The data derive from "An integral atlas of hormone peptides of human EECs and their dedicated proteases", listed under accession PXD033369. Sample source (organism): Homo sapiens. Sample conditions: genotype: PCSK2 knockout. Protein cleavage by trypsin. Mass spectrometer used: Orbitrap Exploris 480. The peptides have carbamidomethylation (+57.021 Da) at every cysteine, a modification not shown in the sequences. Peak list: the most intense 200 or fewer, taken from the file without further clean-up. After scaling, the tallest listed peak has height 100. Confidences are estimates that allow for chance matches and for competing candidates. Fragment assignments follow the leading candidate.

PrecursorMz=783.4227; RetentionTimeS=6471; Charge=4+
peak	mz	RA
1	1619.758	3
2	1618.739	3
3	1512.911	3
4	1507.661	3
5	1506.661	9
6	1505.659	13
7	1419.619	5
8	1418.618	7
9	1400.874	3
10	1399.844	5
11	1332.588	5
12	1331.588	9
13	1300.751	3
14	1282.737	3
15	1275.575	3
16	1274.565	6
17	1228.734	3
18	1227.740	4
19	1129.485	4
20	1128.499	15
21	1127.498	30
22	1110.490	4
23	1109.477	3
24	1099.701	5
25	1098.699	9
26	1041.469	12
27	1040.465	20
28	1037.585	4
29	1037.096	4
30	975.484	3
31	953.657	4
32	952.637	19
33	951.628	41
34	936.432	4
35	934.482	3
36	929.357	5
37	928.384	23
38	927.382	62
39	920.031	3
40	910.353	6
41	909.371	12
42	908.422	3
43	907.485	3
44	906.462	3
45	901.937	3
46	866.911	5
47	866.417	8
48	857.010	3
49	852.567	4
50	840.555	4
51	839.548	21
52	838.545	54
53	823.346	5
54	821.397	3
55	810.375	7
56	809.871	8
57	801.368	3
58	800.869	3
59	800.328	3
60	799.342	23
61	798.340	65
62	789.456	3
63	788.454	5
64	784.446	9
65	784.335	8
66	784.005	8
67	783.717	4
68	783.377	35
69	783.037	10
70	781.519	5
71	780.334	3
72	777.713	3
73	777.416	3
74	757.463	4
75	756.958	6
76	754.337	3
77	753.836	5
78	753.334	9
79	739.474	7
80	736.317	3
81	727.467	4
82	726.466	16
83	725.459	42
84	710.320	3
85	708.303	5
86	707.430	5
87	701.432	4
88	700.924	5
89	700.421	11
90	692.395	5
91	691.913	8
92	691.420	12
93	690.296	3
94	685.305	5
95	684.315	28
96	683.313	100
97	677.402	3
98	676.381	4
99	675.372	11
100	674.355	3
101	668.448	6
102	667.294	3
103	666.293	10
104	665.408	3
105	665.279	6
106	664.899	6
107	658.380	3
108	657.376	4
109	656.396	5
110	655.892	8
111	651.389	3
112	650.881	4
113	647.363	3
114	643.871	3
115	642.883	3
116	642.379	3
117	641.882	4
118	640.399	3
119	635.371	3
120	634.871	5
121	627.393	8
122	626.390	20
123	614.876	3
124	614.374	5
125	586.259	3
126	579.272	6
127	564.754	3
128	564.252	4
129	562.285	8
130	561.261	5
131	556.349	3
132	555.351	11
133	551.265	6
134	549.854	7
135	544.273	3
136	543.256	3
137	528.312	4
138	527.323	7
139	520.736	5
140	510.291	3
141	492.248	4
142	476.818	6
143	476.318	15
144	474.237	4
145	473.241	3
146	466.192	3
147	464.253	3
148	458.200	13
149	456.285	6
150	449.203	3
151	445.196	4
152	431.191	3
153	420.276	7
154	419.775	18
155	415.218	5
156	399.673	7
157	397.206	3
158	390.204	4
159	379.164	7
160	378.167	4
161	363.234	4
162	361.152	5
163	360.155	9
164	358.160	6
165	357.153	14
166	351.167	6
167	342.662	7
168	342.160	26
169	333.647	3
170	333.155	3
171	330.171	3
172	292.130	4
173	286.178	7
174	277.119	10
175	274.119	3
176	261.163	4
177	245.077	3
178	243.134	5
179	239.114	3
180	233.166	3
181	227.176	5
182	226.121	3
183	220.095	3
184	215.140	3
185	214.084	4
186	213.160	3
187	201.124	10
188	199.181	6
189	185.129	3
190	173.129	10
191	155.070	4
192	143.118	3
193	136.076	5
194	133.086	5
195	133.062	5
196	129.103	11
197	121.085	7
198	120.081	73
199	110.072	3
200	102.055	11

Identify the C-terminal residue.
N = asparagine.

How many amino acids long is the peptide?
It contains 29 residues.

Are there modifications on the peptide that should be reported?
Negative.

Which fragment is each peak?
102.055 imm E
110.072 imm H
120.081 imm F
121.085 imm F iso1
133.062 y1
143.118 a2
173.129 internal LS-CO
185.129 internal AL
199.181 internal LL-CO
201.124 internal LS
213.160 internal LV
215.140 internal LE-CO
220.095 y2
226.121 internal PQ
227.176 internal LL
233.166 internal LF-CO
239.114 internal TH
243.134 internal LE
245.077 internal ED
261.163 internal LF
274.119 internal SGF-H2O
277.119 internal FE
286.178 internal TAL
292.130 internal SGF
333.155 y6-H2O++
333.647 y6-NH3++
342.160 y6++
342.662 y6++ iso1
357.153 y3
358.160 internal LED
360.155 internal FET-H2O
363.234 b7++
378.167 internal FET
379.164 internal SSGF
390.204 internal LFE
397.206 b4-NH3
399.673 y7++
415.218 internal ETAL
419.775 b8++
420.276 b8++ iso1
445.196 internal SLED
449.203 internal FETA
456.285 internal VKDL
458.200 y4
476.318 b9++
476.818 b9++ iso1
510.291 b5-NH3
520.736 y9++
527.323 b5
549.854 b10++
564.252 y10++
564.754 y10++ iso1
586.259 y5
614.374 b11++
614.876 b11++ iso1
626.390 b6
627.393 b6 iso1
655.892 b12-H2O++
656.396 b12-H2O++ iso1
664.899 b12++
666.293 y12++
683.313 y6
684.315 y6 iso1
691.420 b13-H2O++
700.421 b13++
700.924 b13++ iso1
701.432 b13++ iso2
725.459 b7
726.466 b7 iso1
727.467 b7 iso2
753.334 y14++
753.836 y14++ iso1
754.337 y14++ iso2
756.958 b14++
757.463 b14++ iso1
780.334 y7-H2O
798.340 y7
799.342 y7 iso1
800.869 y15-H2O++
801.368 y15-NH3++
809.871 y15++
810.375 y15++ iso1
838.545 b8
839.548 b8 iso1
840.555 b8 iso2
857.010 b16++
866.417 y16++
901.937 y17++
909.371 y8-H2O
910.353 y8-NH3
920.031 b18-H2O++
927.382 y8
928.384 y8 iso1
951.628 b9
952.637 b9 iso1
1037.096 b20-H2O++
1037.585 b20-NH3++
1040.465 y9
1041.469 y9 iso1
1098.699 b10
1099.701 b10 iso1
1109.477 y10-H2O
1110.490 y10-H2O iso1
1127.498 y10
1128.499 y10 iso1
1227.740 b11
1228.734 b11 iso1
1274.565 y11
1275.575 y11 iso1
1331.588 y12
1332.588 y12 iso1
1418.618 y13
1419.619 y13 iso1
1505.659 y14
1506.661 y14 iso1
1507.661 y14 iso2
1512.911 b14
1618.739 y15

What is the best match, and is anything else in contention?
1) AVKDLVVLLFETALLSSGFSLEDPQTHSN (confidence 99%)

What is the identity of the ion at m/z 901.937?
The peak at m/z 901.937 belongs to y17++, i.e. the last 17 residues (ALLSSGFSLEDPQTHSN), charge 2+.

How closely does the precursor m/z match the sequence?
theoretical_mz=783.4131; error=+12.2 ppm.